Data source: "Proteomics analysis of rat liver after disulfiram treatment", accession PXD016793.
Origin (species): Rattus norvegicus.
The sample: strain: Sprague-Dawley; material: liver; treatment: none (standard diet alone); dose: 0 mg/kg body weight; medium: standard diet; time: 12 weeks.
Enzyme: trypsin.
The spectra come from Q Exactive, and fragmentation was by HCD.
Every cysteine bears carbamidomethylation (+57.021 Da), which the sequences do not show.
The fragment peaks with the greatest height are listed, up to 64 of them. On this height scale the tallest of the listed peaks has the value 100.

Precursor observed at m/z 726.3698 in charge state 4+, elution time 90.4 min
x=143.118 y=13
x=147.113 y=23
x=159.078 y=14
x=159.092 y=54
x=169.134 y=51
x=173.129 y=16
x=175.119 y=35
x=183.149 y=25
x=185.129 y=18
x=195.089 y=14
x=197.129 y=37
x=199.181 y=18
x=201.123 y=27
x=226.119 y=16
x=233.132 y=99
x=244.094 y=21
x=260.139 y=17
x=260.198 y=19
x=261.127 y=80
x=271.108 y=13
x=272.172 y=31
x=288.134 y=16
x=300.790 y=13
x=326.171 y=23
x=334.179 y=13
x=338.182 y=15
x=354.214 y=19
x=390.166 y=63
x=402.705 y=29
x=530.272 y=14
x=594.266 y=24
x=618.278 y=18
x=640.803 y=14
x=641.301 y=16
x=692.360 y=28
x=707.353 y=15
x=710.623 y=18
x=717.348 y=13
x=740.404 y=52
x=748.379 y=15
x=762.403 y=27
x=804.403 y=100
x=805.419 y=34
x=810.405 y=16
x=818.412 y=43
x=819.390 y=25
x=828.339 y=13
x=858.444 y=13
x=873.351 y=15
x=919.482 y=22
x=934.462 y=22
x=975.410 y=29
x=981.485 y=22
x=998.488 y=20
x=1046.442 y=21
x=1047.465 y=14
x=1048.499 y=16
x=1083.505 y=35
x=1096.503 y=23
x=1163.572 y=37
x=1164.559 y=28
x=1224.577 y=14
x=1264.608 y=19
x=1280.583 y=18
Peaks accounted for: {"y1": 175.119, "b2-CH4SO": 197.129, "a2": 233.132, "b2": 261.127, "b3-CH4SO": 326.171, "int. PQK": 354.214, "b3": 390.166, "y8^2+": 402.705, "y6": 594.266, "b5": 618.278, "y7": 707.353, "y8-CH4SO": 740.404, "y23^3+": 762.403, "y8": 804.403, "y17^2+": 810.405, "y10": 998.488}
Call: M(+15.99)LEIDPQKVNVHGGAVSLGHPIGM(+15.99)SGAR
Certainty: high, 90%
Elemental formula: C123H204N38O39S2 | Calculated mass: 2901.4589 Da | Mass error: -3.0 ppm | Backbone bonds with an ion: 9 of 27 | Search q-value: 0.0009 | Source protein: Acetyl-CoA acetyltransferase, mitochondrial (Acat1, P17764) | Protein's organism: Rattus norvegicus | Precursor neutral mass: 2901.450 Da